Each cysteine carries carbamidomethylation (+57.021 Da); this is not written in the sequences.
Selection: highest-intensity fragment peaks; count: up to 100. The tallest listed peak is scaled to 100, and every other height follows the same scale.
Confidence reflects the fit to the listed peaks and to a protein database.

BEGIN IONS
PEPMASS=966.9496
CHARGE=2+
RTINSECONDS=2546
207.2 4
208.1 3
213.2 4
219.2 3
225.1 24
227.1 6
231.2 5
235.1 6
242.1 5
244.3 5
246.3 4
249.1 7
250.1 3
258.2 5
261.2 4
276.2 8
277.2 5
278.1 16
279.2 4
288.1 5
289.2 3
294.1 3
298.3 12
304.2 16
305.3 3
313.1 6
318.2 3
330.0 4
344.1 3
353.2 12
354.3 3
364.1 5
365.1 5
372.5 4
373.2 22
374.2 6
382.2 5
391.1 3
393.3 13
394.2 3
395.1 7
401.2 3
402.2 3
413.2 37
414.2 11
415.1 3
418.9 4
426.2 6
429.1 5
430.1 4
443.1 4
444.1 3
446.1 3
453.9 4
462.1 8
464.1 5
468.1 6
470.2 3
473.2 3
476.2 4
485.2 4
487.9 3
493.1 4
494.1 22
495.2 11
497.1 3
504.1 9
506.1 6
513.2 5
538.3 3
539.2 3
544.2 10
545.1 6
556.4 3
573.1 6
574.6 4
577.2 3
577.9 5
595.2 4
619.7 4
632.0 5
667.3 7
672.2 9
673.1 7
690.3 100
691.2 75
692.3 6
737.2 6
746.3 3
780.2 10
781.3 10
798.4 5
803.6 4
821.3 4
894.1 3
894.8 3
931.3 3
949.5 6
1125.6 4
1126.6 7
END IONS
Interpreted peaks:
mz,ion
276.2,y2
373.2,y3
225.1,b2
353.2,b3
513.2,b4
798.4,b7
258.2,y2-H2O
207.2,b2-H2O
667.3,b6-H2O
780.2,b7-H2O
485.2,a4
504.1,y4 or y8^2+
354.3,b3 M+1
374.2,y3 M+1
Interpretation: SHQCATIQLDFQMPEK [probable, 90%]
Formula: C82H129N23O27S2
Precursor mass error: -1.2 ppm
Explained intensity: 16%
Bonds covered: 6 of 15
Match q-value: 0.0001
Organism: Bacillus subtilis
Order not shown by the fragments: S1-H2, A5-I7, Q8-M13, E15-K16

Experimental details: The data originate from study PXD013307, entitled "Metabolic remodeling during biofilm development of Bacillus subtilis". Species: Bacillus subtilis subsp. subtilis NCIB 3610 = ATCC 6051 = DSM 10. The peptides result from digestion with trypsin. Fragmentation mode: HCD. Expect fragment mass errors of up to 0.5 m/z.